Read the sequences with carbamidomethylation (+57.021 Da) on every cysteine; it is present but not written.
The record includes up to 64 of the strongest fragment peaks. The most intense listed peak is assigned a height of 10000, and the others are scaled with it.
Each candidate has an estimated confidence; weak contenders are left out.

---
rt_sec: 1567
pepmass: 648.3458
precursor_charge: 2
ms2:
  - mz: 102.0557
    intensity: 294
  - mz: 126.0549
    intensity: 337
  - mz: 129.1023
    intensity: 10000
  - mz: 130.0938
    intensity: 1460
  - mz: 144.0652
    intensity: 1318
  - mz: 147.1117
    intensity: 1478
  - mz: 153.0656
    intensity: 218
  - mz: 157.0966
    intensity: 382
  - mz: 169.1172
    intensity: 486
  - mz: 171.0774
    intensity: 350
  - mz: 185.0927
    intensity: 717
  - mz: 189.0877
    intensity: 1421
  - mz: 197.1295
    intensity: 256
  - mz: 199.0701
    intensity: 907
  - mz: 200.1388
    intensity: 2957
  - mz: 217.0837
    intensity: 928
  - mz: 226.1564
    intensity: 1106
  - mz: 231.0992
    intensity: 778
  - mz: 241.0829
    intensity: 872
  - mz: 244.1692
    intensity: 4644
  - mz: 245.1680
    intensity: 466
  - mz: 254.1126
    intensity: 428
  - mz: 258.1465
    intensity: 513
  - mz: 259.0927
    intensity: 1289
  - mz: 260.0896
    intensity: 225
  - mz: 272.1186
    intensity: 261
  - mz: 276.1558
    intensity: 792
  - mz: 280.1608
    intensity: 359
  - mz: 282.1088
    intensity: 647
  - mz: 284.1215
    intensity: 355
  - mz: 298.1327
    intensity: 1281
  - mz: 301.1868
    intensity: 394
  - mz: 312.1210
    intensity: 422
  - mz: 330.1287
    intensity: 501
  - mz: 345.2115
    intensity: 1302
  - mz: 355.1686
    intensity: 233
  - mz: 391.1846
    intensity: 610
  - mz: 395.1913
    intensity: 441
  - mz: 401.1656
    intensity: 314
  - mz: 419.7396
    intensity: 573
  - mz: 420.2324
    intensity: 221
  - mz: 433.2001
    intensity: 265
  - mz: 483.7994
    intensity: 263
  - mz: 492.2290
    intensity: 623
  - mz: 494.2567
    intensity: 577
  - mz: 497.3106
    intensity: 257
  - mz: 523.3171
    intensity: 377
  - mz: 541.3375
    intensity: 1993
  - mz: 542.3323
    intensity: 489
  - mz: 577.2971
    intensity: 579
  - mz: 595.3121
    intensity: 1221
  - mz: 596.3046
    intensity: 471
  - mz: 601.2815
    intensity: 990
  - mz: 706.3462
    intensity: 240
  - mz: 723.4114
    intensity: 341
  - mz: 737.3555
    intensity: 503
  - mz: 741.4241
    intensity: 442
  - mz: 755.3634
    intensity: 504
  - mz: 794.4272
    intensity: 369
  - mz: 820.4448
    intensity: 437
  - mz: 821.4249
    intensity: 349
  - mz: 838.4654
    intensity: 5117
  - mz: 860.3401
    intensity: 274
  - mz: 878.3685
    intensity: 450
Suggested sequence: EEAKPAEPVTPK
Confidence in the match: 0.99
Elemental formula: C57H94N14O20
Mass error: +0.1 ppm
Matched intensity: 59%
Backbone bonds with an ion: 8 of 11
From protein: Translation initiation factor IF-2 (infB, Q97S57)
Labelled peaks:
y1-18	129.1023
y8	838.4654
y2	244.1692
y5	541.3375
y1	147.1117
y3	345.2115
b2	259.0927
internal-PAEPVT	595.3121
y2-18	226.1564
b2-18	241.0829
a2	231.0992
y8^2+	419.7396
b7	755.3634
b7-18	737.3555
b3	330.1287
y7	741.4241
internal-PAEP	395.1913
y8-18	820.4448
b3-18	312.1210
y5-18	523.3171
y8-17	821.4249
y7-18	723.4114
a1	102.0557

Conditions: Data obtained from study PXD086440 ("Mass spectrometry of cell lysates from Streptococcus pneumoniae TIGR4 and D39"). The study's record names Streptococcus pneumoniae TIGR4 and Streptococcus pneumoniae D39. The peptides come from proteins digested with trypsin. Measurements were performed with Q Exactive HF as the instrument.